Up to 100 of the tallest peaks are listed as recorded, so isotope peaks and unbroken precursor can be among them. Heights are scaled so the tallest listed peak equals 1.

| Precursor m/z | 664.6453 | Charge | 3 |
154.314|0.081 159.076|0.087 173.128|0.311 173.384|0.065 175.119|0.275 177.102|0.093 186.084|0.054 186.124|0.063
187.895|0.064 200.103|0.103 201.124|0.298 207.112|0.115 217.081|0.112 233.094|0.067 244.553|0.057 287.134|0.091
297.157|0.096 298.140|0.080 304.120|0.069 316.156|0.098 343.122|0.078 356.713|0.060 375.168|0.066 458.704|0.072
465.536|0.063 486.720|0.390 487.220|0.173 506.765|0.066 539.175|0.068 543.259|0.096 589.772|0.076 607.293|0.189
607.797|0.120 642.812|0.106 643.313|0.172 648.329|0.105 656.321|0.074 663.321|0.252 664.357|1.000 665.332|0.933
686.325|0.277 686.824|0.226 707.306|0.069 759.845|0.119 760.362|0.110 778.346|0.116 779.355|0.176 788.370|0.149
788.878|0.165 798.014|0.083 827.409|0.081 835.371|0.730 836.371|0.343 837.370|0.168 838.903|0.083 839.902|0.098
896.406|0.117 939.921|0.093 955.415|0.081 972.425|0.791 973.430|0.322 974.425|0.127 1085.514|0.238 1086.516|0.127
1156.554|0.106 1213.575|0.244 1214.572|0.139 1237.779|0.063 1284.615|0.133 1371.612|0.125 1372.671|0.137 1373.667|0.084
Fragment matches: 175.119 (y1 +R) | 778.346 (y7) | 835.371 (y8 +G) | 972.425 (y9 +H) | 486.720 (y9++) | 1085.514 (y10 +L) | 543.259 (y10++) | 1156.554 (y11 +A) | 1213.575 (y12 +G) | 607.293 (y12++) | 1284.615 (y13 +A) | 642.812 (y13++) | 686.325 (y14++ +S) | 759.845 (y15++ +F) | 788.370 (y16++ +G) | 838.903 (y17++ +T) | 896.406 (y18++ +D) | 939.921 (y19++ +S) | 201.124 (b2 +LS) | 316.156 (b3 +D) | 779.355 (b8) | 955.415 (y9-NH3) | 298.140 (b3-H2O) | 173.128 (a2) | 159.076 (int TG) | 200.103 (int AGA) | 217.081 (int DT) | 233.094 (int MT) | 287.134 (int TQG) | 487.220 (y9++ iso1) | 607.797 (y12++ iso1) | 686.824 (y14++ iso1) | 788.878 (y16++ iso1) | 836.371 (y8 iso1) | 837.370 (y8 iso2) | 973.430 (y9 iso1) | 974.425 (y9 iso2) | 1086.516 (y10 iso1) | 1214.572 (y12 iso1)
First choice: LSDTGFSAGALHGDMTQGAR
Confidence in the match: 99%
Mods: none
Chemical formula: C82H130N26O30S
Calculated mass: 1990.9167 Da
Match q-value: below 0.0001
From protein: ATP-dependent RNA helicase (rhlE2, Q1LK85)
Location: 330-349
Species: Cupriavidus metallidurans
Neutral mass: 1990.914 Da

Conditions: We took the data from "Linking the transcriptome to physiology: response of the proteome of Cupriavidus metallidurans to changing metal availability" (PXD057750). Organism: Cupriavidus metallidurans CH34. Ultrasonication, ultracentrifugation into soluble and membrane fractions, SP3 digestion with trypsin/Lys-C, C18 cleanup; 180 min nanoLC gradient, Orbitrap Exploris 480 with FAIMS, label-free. Proteolysis was carried out with trypsin. Instrument = Orbitrap Exploris 480; fragmentation = HCD.